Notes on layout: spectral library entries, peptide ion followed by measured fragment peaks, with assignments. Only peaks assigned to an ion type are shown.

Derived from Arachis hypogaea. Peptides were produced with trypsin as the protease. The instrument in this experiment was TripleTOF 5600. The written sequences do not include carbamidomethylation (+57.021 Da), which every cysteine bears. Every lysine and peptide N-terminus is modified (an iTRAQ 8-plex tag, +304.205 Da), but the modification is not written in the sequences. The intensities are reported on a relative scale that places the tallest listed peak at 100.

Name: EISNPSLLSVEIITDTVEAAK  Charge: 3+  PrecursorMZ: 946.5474
<peaks>
#1 305.215 [22] cleaved tag
#2 316.150 [20] int(SVE)
#3 434.258 [45] b_1
#4 451.320 [39] y_1
#5 522.352 [31] y_2
#6 547.335 [33] b_2
#7 593.395 [22] y_3
#8 634.367 [25] b_3
#9 722.438 [24] y_4
#10 730.403 [18] b_4-18
#11 748.419 [100] b_4
#12 904.503 [14] a_6
#13 914.487 [34] b_6-18
#14 932.481 [46] b_6
#15 1027.573 [33] b_7-18
#16 1045.586 [34] b_7
#17 1138.609 [13] y_8
#18 1158.680 [15] b_8
#19 1227.676 [41] b_9-18
#20 1473.821 [15] b_11
</peaks>
Probability correct: 0.99

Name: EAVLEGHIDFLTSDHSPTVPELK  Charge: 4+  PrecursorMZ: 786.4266
<peaks>
#1 110.072 [100] H immonium
#2 434.247 [68] b_1
#3 451.311 [87] y_1
#4 505.271 [36] y_11^3+
#5 505.289 [43] b_2
#6 520.790 [52] b_7^2+
#7 564.413 [37] y_2
#8 576.360 [34] a_3
#9 604.366 [36] b_3
#10 634.836 [31] b_9^2+
#11 693.434 [21] y_3
#12 705.381 [40] y_10-17^2+
#13 717.449 [30] b_4
#14 790.509 [75] y_4
#15 806.423 [28] b_12-18^2+
#16 846.494 [23] b_5
#17 903.511 [21] b_6
#18 907.464 [32] b_14-18^2+
#19 1415.742 [34] b_10
#20 1831.912 [50] b_14
</peaks>
Probability correct: 0.99

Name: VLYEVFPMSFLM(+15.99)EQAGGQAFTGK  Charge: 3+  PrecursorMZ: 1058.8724
<peaks>
#1 136.075 [37] Y immonium
#2 305.212 [75] cleaved tag
#3 376.285 [24] a_1
#4 404.278 [98] b_1
#5 451.313 [40] y_1
#6 508.335 [63] y_2
#7 517.366 [78] b_2
#8 609.379 [37] y_3
#9 652.422 [26] a_3
#10 756.438 [27] y_4
#11 809.462 [66] b_4
#12 809.493 [49] y_5-18
#13 827.493 [38] y_5
#14 880.541 [33] a_5
#15 908.540 [100] b_5
#16 1055.603 [58] b_6
#17 1069.580 [43] y_8
#18 1283.703 [26] b_8
#19 1352.734 [21] b_9-18
</peaks>
Probability correct: 0.90
Could also be: VLYEVFPM(+15.99)SFLMEQAGGQAFTGK: 0.10

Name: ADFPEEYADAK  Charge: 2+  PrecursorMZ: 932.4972
<peaks>
#1 305.213 [23] cleaved tag
#2 348.259 [14] a_1
#3 376.243 [26] b_1
#4 451.321 [67] y_1
#5 491.267 [100] b_2
#6 522.366 [61] y_2
#7 610.362 [23] a_3
#8 864.442 [13] b_5
#9 871.494 [20] y_5
#10 923.477 [39] parent-18^2+
#11 993.490 [30] b_6
#12 1128.549 [21] a_7
#13 1156.540 [27] b_7
#14 1226.618 [56] y_8
#15 1227.589 [36] b_8
#16 1342.630 [55] b_9
</peaks>
Probability correct: 0.99